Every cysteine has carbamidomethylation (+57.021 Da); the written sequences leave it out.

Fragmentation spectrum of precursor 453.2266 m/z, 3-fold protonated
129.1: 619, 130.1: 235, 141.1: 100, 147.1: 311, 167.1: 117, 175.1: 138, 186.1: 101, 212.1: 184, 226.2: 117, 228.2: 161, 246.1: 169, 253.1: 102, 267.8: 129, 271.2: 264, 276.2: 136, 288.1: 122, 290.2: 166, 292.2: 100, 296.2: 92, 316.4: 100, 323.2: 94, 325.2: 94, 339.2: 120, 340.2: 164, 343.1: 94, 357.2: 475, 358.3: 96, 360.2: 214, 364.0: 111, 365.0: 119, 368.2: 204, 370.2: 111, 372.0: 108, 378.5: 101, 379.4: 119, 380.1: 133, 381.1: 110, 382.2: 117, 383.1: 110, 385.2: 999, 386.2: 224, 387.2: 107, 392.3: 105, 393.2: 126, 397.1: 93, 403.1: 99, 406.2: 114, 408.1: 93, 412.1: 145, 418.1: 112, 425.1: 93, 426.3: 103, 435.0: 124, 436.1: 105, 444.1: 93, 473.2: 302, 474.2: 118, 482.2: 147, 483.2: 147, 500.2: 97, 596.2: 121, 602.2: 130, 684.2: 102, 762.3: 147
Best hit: RNNPNCELNVK
Confidence in the match: firm, 99%
Other candidates: none found
Molecular formula: C54H92N20O19S
Error: +0.8 ppm
Intensity explained: 43%
Observed mass: 1356.658 Da
Order not fixed by the main ion series: R1-N2, C6-E7
Fragment ions: 147.1 [y1 +K]; 246.1 [y2 +V]; 360.2 [y3 +N]; 473.2 [y4 +L]; 762.3 [y6 +CE]; 271.2 [b2 +RN]; 385.2 [b3 +N]; 482.2 [b4 +P]; 596.2 [b5 +N]; 228.2 [y2-H2O]; 253.1 [b2-H2O]; 357.2 [a3]; 129.1 [a1 or y1-H2O]; 386.2 [b3 13C]; 474.2 [y4 13C]

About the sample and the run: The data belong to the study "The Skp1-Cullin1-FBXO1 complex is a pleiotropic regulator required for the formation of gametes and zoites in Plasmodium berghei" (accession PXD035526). Taxonomy: Plasmodium berghei anka. Sample details: strain: ANKA; extract: anti-HA co-immunoprecipitation. MS2 resolution: low (0.5 m/z tolerance).